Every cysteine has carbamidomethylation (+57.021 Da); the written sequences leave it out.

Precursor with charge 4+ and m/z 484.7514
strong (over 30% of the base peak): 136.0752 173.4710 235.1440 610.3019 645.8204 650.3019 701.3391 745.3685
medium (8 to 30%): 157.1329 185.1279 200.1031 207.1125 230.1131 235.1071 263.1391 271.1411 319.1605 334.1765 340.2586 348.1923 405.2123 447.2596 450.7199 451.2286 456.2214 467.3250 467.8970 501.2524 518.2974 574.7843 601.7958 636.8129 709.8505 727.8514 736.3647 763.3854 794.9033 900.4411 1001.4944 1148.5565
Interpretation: IAYVAQAAFTHLGHHGDK
Confidence in the match: secure
Alternatives: n/a
Modifications: none
Elemental formula: C88H130N26O24
Precursor mass error: +0.7 ppm
Share of listed intensity explained: 86%
Backbone bonds with an ion: 13 of 17
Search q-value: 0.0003
Protein match: Elongation factor 3 (tef3, B6K119)
Residues: 740-757
Labelled peaks: 136.0752 = imm Y | 157.1329 = a2 | 185.1279 = b2 | 200.1031 = int(AQ) | 207.1125 = int(AY-CO) | 235.1071 = int(AY) | 235.1440 = int(YV-CO) | 263.1391 = int(YV) | 271.1411 = int(AQA) | 319.1605 = y3 | 334.1765 = int(AYV) | 348.1923 = b3 | 405.2123 = int(AYVA) | 447.2596 = b4 | 450.7199 = y8²⁺ | 456.2214 = y4 | 501.2524 = y9²⁺ | 518.2974 = b5 | 574.7843 = y10²⁺ | 601.7958 = y11-NH3²⁺ | 610.3019 = y11²⁺ | 636.8129 = y12-H2O²⁺ | 645.8204 = y12²⁺ | 650.3019 = y6 | 701.3391 = y13-NH3²⁺ | 709.8505 = y13²⁺ | 736.3647 = y14-H2O²⁺ | 745.3685 = y14²⁺ | 763.3854 = y7 | 794.9033 = y15²⁺ | 900.4411 = y8 | 1001.4944 = y9 | 1148.5565 = y10

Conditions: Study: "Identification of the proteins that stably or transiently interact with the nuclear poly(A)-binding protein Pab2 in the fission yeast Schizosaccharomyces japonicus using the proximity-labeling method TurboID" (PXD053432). The origin of the sample is Schizosaccharomyces japonicus. The study asks which proteins stably or transiently associate with the nuclear poly(A)-binding protein Pab2 in fission yeast Schizosaccharomyces japonicus, as part of work on Pab2's role in centromeric heterochromatin. Biotinylated proteins from a strain expressing Pab2-TurboID were compared with those from the untagged parental strain. Cells lysed in RIPA buffer; biotinylated proteins captured on streptavidin beads, trypsin-digested, desalted on SOLAµ plates; label-free nanoLC-MS/MS (Easy-nLC 1200, 60-min C18 gradient) on Orbitrap Fusion; MaxQuant search. Conditions of this sample: material: vegetative cells; genotype: Pab2-TurboID fusion; treatment: bait: Pab2-TurboID proximity labeling; extract: streptavidin enrichment of biotinylated proteins. The protease used was trypsin. Peptides were fragmented with HCD and the spectra were recorded on Orbitrap Fusion.